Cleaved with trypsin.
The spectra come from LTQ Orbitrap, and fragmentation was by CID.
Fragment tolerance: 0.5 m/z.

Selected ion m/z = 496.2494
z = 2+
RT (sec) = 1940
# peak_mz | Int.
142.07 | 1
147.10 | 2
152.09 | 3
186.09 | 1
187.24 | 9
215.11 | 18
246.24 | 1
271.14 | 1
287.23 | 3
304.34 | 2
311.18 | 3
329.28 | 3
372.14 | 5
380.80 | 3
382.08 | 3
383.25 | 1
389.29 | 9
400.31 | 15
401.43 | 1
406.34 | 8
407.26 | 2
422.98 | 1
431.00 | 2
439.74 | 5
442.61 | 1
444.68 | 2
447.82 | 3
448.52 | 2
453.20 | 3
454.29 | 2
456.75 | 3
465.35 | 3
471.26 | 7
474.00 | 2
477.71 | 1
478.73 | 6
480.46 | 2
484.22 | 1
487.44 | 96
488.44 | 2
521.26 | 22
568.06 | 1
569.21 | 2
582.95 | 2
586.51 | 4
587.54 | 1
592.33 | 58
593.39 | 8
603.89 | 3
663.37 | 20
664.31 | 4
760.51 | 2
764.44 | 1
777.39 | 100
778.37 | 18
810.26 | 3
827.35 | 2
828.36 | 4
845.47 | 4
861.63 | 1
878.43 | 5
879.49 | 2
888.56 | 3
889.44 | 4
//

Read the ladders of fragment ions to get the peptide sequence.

With m/z 496.2494 and charge 2+, the precursor has a neutral mass of 990.484 Da.

Stepping through the y ions from the C-terminus, beginning from water plus a proton (19.018):
y2 246.24: +227.22 = possibly A + R, or K/Q + V, or L/I + N (order not shown)
y3 406.34: +160.10 = C(+57.02)
y4 521.26: +114.92 = D
y5 592.33: +71.07 = A
y6 663.37: +71.04 = A
y7 777.39: +114.02 = N
y8 878.43: +101.04 = T
Delta (MH+ - last y): 113.06 = L/I

b ions in order from the N-terminus, measured from a proton (1.007):
b2 215.11: +214.10 = possibly D + V, or L/I + T (order not shown)
b3 329.28: +114.17 = N
b4 400.31: +71.03 = A
b5 471.26: +70.95 = A
b ion 845.47: +374.21 = a gap, left open
Beyond the last b ion, up to the whole peptide (MH+, less water): 128.01 = K/Q

Joining the ladders at b 845.47 and y 246.24: 99.21 = V

Answer: the peptide is LTNAADC(cam)VK, with calculated mass 990.480 Da. The ladders do not distinguish L from I or K from Q.

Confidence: confident, 99%
Annotated peaks: 187.24: a(2); 215.11: b(2); 246.24: y(2); 311.18: b(3)-H2O; 329.28: b(3); 389.29: y(7)++ or y(3)-NH3; 400.31: b(4); 401.43: b(4) isotope; 406.34: y(3); 407.26: y(3) isotope; 439.74: y(8)++; 453.20: b(5)-H2O; 471.26: b(5); 487.44: precursor-H2O++; 521.26: y(4); 592.33: y(5); 593.39: y(5) isotope; 663.37: y(6); 664.31: y(6) isotope; 777.39: y(7); 778.37: y(7) isotope; 828.36: b(8)-NH3; 845.47: b(8); 878.43: y(8); 879.49: y(8) isotope